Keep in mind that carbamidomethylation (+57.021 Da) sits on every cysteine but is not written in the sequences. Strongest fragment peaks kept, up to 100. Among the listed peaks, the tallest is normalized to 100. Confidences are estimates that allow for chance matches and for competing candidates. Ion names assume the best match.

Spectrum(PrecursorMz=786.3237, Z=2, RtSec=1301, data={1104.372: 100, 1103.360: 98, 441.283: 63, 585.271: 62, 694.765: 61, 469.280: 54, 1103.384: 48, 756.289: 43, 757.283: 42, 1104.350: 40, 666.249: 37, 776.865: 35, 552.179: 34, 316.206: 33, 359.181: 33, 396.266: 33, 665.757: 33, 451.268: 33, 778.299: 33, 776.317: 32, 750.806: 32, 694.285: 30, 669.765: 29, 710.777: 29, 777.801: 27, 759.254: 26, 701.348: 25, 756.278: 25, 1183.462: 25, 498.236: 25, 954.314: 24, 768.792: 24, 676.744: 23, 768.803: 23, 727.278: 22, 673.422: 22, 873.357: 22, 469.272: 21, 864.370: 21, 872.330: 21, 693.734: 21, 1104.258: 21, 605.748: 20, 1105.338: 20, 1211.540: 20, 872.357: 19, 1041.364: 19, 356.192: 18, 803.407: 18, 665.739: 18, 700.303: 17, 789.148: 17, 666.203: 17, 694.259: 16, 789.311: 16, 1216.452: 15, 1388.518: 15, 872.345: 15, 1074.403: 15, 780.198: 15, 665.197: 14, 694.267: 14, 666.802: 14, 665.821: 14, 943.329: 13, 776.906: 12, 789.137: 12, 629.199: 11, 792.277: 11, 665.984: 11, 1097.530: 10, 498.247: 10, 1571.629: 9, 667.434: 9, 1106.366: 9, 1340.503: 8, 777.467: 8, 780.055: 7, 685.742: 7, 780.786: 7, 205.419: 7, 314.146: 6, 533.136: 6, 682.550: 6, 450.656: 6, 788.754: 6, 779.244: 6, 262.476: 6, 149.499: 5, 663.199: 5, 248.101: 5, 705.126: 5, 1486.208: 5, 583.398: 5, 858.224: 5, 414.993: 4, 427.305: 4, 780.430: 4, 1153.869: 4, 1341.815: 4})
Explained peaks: 498.247 -> y4; 585.271 -> y5; 700.303 -> y6; 943.329 -> y7; 1103.360 -> y8; 552.179 -> y8^2; 1216.452 -> y9; 665.739 -> y10^2; 694.259 -> y11^2; 750.806 -> y12^2; 356.192 -> b4; 469.280 -> b5; 872.330 -> b7; 1074.403 -> b9; 1340.503 -> b11; 685.742 -> y11-NH3^2; 451.268 -> b5-H2O; 441.283 -> a5; 777.801 -> precursor-NH3^2; 1571.629 -> precursor; 778.299 -> precursor-NH3^2 M+1
Proposed sequence: ALGNICY[Phospho]DSHEGR - high, 99%
Modifications: phosphorylation on Y7
Precursor error: +5.9 ppm
Matched intensity: 29%
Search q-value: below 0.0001

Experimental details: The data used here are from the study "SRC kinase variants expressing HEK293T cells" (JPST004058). Source species: Homo sapiens. Recorded for this sample: strain: HEK293T; material: cell lysate; extract: TiO2 phosphopeptide enrichment. For digestion, trypsin was used.